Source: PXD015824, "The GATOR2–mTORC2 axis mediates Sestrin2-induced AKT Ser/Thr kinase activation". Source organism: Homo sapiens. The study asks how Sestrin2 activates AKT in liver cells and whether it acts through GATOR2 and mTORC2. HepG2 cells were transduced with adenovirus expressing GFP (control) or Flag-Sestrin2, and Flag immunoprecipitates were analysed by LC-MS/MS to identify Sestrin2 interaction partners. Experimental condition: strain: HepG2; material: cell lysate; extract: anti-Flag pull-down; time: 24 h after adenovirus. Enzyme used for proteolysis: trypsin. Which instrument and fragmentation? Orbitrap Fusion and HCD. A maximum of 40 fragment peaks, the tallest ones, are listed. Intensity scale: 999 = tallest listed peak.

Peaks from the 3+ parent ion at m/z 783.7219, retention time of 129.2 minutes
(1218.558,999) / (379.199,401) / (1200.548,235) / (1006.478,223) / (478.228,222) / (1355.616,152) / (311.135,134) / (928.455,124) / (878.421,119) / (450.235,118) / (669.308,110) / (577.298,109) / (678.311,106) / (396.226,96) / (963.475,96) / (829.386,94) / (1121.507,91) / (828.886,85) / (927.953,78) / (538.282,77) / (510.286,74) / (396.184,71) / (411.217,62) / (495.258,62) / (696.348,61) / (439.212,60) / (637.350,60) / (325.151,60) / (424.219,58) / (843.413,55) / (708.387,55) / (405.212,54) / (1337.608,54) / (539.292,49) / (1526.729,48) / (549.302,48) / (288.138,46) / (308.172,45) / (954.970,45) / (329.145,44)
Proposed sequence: VD[Dehydrated]NLAVVMGLHPDYFTSFWR
Confidence in the match: 85%
Alternative assignments: none of these [15%]
Modified residues: dehydration on D2
Molecular formula: C111H157N27O28S
Theoretical neutral mass: 2348.1412 Da
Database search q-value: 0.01
From protein: Sestrin-2 (SESN2, P58004)
Location: 76-95
Taxon: Homo sapiens
Matched peaks:
VMG internal: 288.138
GLH internal: 308.172
b3: 311.135
D[Dehydrated]NL internal: 325.151
a4: 396.226
b4: 424.219
MGLH internal: 439.212
b5-NH3: 478.228
b5: 495.258
b6-NH3: 577.298
y10-H2O++: 669.308
y10++: 678.311
y5: 696.348
y13++: 828.886
y13++ isotope: 829.386
y6: 843.413
y14++: 878.421
y15++: 927.953
y15++ isotope: 928.455
y16++: 963.475
y7: 1006.478
y8: 1121.507
y9-H2O: 1200.548
y9: 1218.558
y10-H2O: 1337.608
y10: 1355.616